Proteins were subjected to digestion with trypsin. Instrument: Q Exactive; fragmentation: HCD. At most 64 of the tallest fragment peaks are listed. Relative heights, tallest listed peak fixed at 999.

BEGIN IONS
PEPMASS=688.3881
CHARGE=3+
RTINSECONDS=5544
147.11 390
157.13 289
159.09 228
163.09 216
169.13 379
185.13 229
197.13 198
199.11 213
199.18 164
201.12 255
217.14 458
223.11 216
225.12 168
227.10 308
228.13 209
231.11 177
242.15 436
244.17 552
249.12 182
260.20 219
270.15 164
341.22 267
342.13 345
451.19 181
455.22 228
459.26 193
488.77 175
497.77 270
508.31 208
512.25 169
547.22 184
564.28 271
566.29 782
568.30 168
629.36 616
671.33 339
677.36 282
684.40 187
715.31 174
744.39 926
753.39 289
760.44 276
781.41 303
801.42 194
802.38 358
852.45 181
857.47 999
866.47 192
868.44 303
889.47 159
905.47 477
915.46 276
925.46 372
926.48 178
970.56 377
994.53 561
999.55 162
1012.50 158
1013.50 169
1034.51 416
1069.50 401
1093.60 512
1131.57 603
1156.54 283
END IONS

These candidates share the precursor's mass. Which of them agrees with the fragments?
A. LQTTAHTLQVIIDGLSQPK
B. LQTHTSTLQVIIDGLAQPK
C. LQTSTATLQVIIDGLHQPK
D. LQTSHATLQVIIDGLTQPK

Option A. Matched fragment ions of the b and y series: 13 for A, 3 for B, 3 for C and 4 for D.

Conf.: 0.99
What each peak is: {"147.11": "y1", "225.12": "b2-NH3", "242.15": "b2", "244.17": "y2", "341.22": "internal LQV", "459.26": "y4", "488.77": "b9-H2O^2+", "497.77": "b9^2+", "629.36": "y6", "744.39": "y7", "753.39": "b7", "857.47": "y8", "866.47": "b8", "970.56": "y9", "994.53": "b9", "1093.60": "b10"}